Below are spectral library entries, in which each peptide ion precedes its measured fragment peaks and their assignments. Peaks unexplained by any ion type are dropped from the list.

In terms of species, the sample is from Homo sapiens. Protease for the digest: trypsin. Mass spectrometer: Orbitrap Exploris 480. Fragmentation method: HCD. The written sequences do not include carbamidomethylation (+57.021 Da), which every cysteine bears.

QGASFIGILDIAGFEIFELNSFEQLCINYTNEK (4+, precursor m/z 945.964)
120.081;100 (immonium F)
129.103;13 (y1-H2O)
133.044;9 (immonium C(cam))
136.076;20 (immonium Y)
147.113;13 (y1)
177.103;15 (int GF-CO)
201.125;13 (int LD-CO)
205.099;13 (int GF)
228.136;9 (int LN)
229.119;21 (int LD)
240.099;8 (b3-NH3)
243.136;10 (int EI)
257.126;12 (b3)
261.163;10 (int FI)
277.121;32 (int FE)
315.168;9 (int LNS)
334.140;13 (int GFE)
390.198;27 (y3)
405.179;11 (int FEQ)
419.231;8 (int ASFI)
491.247;34 (y4)
518.265;10 (int FEQL)
604.310;13 (b6)
633.307;8 (y10-NH3^2+)
643.330;11 (b7-H2O)
644.308;15 (b7-NH3)
654.313;18 (y5)
661.340;25 (b7)
756.407;17 (b8-H2O)
768.356;55 (y6)
774.419;31 (b8)
881.436;22 (y7)
887.496;14 (b9)
984.514;12 (b10-H2O)
1002.534;45 (b10)
1041.461;50 (y8)
1115.621;10 (b11)
1154.547;35 (y9)
1186.633;8 (b12)
1243.671;13 (b13)
1411.660;15 (y11)
1645.764;10 (y13)
Probability correct: 99%